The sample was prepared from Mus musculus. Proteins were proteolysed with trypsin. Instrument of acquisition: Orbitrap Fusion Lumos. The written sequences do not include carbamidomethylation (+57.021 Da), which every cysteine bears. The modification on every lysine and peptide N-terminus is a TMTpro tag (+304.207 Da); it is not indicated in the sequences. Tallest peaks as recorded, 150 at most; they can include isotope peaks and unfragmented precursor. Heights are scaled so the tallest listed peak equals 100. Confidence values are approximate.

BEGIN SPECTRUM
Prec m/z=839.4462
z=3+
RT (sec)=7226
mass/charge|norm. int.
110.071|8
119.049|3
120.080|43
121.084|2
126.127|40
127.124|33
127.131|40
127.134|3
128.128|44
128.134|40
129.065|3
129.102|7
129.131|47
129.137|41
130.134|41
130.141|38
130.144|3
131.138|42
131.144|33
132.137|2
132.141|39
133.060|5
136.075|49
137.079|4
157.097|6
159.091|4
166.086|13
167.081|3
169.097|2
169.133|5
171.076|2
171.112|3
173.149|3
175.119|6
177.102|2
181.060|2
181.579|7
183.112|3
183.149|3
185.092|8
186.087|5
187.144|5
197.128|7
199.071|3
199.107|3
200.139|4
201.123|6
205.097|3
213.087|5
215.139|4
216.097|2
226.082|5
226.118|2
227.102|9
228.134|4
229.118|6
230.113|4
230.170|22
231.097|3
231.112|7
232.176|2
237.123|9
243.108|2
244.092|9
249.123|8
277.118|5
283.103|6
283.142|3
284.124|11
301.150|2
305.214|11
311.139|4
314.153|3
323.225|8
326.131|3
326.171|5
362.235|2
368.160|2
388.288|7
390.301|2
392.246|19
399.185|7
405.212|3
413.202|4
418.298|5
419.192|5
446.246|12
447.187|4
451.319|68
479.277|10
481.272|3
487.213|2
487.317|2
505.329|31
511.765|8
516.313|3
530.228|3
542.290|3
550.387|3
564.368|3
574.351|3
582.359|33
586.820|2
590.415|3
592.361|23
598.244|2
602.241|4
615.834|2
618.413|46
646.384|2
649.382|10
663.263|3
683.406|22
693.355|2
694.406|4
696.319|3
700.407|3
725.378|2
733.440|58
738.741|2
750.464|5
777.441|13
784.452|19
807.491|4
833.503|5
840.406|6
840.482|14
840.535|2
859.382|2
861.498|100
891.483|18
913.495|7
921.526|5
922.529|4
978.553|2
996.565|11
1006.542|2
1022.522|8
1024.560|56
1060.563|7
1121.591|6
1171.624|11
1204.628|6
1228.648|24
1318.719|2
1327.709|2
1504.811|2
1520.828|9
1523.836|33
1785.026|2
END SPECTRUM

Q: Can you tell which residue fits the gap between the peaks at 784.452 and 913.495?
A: The observed gap, 129.043, agrees with the residue mass of glutamate (E), 129.043.

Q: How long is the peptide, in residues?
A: It has 16 residues.

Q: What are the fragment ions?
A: y1 (451.32) | y2 (582.36) | y3 (683.41) | y4 (784.45) | y5 (913.50) | y6 (1060.56) | b1 (392.25) | b2 (505.33) | b3 (618.41) | b4 (733.44) | b5 (861.50) | b6 (1024.56) | b7 (1171.62) | b8 (1228.65) | b9 (1327.71) | b2-H2O (487.32) | b6-H2O (1006.54) | a3 (590.42) | a5 (833.50) | a6 (996.57) | internal GV-CO (129.10) | internal GV (157.10) | internal FG-CO (177.10) | internal ID-CO (201.12) | internal FG (205.10) | internal ET-H2O (213.09) | internal DQ-CO (216.10) | internal ID (229.12) | internal ET (231.10) | internal DQ (244.09) | internal EF-CO (249.12) | internal EF (277.12) | internal YF-CO (283.14) | internal YF (311.14) | internal YFG (368.16) | imm F (120.08) | imm Y (136.08) | whole tag (305.21) | tag reporter (126.13) | tag reporter (127.12) | tag reporter (127.13) | tag reporter (127.13) | tag reporter (128.13) | tag reporter (128.13) | tag reporter (129.13) | tag reporter (129.14) | tag reporter (130.13) | tag reporter (130.14) | tag reporter (130.14) | tag reporter (131.14) | tag reporter (131.14) | tag reporter (132.14) | tag reporter (132.14) | imm F iso1 (121.08) | imm Y iso1 (137.08)

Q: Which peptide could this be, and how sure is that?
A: SLIDQYFGVEFETTMK (confidence 99%)

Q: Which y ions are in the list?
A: y1, y2, y3, y4, y5 and y6.